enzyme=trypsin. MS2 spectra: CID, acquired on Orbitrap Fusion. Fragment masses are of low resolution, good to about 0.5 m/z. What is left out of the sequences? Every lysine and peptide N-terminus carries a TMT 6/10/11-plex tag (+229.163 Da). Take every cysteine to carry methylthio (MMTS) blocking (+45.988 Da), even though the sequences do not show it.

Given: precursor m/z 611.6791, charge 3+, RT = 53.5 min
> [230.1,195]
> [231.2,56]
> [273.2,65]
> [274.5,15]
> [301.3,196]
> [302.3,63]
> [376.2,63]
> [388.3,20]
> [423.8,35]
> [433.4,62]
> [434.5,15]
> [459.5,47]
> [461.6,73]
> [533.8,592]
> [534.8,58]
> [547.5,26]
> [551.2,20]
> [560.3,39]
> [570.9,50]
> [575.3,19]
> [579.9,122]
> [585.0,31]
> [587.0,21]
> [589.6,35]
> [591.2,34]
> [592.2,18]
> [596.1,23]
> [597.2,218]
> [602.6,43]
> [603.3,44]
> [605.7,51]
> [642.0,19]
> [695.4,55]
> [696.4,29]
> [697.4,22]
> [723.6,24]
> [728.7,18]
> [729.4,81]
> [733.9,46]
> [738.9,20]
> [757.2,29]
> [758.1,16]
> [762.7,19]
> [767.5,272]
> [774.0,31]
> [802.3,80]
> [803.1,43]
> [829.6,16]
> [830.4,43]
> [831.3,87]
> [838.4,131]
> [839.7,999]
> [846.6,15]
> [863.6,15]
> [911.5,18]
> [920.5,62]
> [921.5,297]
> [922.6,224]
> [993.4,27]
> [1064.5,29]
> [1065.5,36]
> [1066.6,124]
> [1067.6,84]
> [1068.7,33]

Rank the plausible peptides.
{"GTYTDCAIKK": 0.99}

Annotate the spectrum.
| m/z | ion |
|---|---|
| 376.2 | y1 |
| 533.8 | y5++ |
| 551.2 | b3 |
| 723.6 | y8++ |
| 729.4 | b9++ |
| 767.5 | b5 |
| 774.0 | y9++ |
| 1066.6 | y5 |
| 1067.6 | y5 isotope |

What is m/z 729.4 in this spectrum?
m/z 729.4 is b9++: the first 9 residues (GTYTDCAIK), charge 2+.